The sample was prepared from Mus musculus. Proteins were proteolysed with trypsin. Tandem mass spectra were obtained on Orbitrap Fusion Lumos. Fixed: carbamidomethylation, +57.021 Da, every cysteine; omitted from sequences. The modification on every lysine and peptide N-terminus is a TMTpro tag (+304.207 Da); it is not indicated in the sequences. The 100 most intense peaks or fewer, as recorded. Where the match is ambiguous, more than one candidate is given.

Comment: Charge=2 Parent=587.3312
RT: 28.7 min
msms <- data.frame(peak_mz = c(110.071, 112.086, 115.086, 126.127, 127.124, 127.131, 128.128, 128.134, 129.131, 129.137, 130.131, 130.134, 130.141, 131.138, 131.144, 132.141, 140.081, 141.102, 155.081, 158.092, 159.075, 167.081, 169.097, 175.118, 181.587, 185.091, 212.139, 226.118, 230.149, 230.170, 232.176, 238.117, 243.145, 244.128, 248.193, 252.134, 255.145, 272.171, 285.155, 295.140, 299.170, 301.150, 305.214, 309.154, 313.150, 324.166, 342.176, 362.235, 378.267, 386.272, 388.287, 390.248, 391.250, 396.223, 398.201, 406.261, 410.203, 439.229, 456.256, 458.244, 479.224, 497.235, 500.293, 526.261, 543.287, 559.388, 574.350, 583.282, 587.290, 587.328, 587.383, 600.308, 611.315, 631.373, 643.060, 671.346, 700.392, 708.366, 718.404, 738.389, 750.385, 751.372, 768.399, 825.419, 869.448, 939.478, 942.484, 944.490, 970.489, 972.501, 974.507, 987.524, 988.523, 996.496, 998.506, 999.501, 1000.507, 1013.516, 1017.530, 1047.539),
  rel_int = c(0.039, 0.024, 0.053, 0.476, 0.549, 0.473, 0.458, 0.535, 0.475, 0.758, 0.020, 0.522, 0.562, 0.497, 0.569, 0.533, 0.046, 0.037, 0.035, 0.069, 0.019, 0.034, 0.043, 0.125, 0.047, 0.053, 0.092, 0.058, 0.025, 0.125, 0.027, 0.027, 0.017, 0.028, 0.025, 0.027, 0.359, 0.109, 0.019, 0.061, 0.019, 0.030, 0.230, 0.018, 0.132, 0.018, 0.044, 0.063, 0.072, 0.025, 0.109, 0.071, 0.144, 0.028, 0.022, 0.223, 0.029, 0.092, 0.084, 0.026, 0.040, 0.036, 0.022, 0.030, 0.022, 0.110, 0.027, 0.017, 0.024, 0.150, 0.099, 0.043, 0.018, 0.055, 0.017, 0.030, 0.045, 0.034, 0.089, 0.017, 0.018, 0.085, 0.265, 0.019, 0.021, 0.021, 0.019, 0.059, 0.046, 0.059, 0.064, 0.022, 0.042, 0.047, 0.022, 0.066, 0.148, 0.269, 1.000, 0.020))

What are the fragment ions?
y1 +R at 175.118, y2 +P at 272.171, y4 +PS at 456.256, y5 +S at 543.287, y6 +G at 600.308, y7 +A at 671.346, y8 +P at 768.399, b1 +T at 406.261, b3 +PA at 574.350, b4 +G at 631.373, b5 +S at 718.404, y1-17 at 158.092, y2-17 at 255.145, y3-17 at 342.176, y4-17 at 439.229, y5-17 at 526.261, y6-17 at 583.282, y8-18 at 750.385, y8-17 at 751.372, b5-18 at 700.392, a1 at 378.267, prec^2+ at 587.328, int(PAG) at 226.118, int(PAGS) at 313.150, int(PAGSP) at 410.203, int(PAGSPS) at 497.235, imm R-17 at 112.086, whole tag at 305.214, reporter ion at 126.127, reporter ion at 127.124, reporter ion at 127.131, reporter ion at 128.128, reporter ion at 128.134, reporter ion at 129.131, reporter ion at 129.137, reporter ion at 130.131, reporter ion at 130.134, reporter ion at 130.141, reporter ion at 131.138, reporter ion at 131.144, reporter ion at 132.141

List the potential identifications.
TPAGSPSPR (99%)

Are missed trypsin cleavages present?
No missed sites.